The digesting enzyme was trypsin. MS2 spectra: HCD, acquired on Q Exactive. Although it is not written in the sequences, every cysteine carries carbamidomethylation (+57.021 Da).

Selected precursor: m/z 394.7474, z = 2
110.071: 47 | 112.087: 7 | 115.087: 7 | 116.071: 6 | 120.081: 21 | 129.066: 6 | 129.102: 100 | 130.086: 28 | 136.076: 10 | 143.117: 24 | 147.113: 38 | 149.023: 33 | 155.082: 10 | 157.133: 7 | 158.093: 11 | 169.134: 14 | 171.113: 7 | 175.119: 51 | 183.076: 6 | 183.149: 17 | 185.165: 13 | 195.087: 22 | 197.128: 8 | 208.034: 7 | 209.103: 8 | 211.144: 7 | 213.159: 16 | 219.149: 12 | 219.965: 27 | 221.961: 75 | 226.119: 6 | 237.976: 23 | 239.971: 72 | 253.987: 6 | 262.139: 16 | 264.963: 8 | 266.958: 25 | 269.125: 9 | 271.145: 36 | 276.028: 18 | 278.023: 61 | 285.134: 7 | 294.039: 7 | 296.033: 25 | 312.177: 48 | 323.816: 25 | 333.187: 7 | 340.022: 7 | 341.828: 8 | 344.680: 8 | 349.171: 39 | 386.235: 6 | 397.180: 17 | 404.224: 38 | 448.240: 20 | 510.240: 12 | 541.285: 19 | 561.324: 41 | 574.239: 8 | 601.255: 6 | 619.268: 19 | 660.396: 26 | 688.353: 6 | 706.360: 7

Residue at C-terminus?
Lysine (K).

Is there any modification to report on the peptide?
None to report.

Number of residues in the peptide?
Length: 7 residues.

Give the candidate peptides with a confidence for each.
KVLVSDK (confidence 0.99)

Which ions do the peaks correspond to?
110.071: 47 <?> | 112.087: 7 <?> | 115.087: 7 <?> | 116.071: 6 <?> | 120.081: 21 <?> | 129.066: 6 <?> | 129.102: 100 <y1-H2O+> | 130.086: 28 <y1-NH3+> | 136.076: 10 <?> | 143.117: 24 <?> | 147.113: 38 <y1+> | 149.023: 33 <?> | 155.082: 10 <?> | 157.133: 7 <?> | 158.093: 11 <?> | 169.134: 14 <?> | 171.113: 7 <?> | 175.119: 51 <?> | 183.076: 6 <?> | 183.149: 17 <?> | 185.165: 13 <?> | 195.087: 22 <?> | 197.128: 8 <?> | 208.034: 7 <?> | 209.103: 8 <?> | 211.144: 7 <b2-NH3+> | 213.159: 16 <?> | 219.149: 12 <?> | 219.965: 27 <?> | 221.961: 75 <?> | 226.119: 6 <?> | 237.976: 23 <?> | 239.971: 72 <?> | 253.987: 6 <?> | 262.139: 16 <y2+> | 264.963: 8 <?> | 266.958: 25 <?> | 269.125: 9 <?> | 271.145: 36 <?> | 276.028: 18 <?> | 278.023: 61 <?> | 285.134: 7 <?> | 294.039: 7 <?> | 296.033: 25 <?> | 312.177: 48 <?> | 323.816: 25 <?> | 333.187: 7 <?> | 340.022: 7 <?> | 341.828: 8 <?> | 344.680: 8 <?> | 349.171: 39 <y3+> | 386.235: 6 <prec-NH3++> | 397.180: 17 <?> | 404.224: 38 <?> | 448.240: 20 <y4+> | 510.240: 12 <?> | 541.285: 19 <?> | 561.324: 41 <y5+> | 574.239: 8 <?> | 601.255: 6 <?> | 619.268: 19 <?> | 660.396: 26 <y6+> | 688.353: 6 <?> | 706.360: 7 <?>

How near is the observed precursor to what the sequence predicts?
We calculate m/z 394.7475, so the error is -0.1 ppm.

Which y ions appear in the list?
y1, y2, y3, y4, y5 and y6.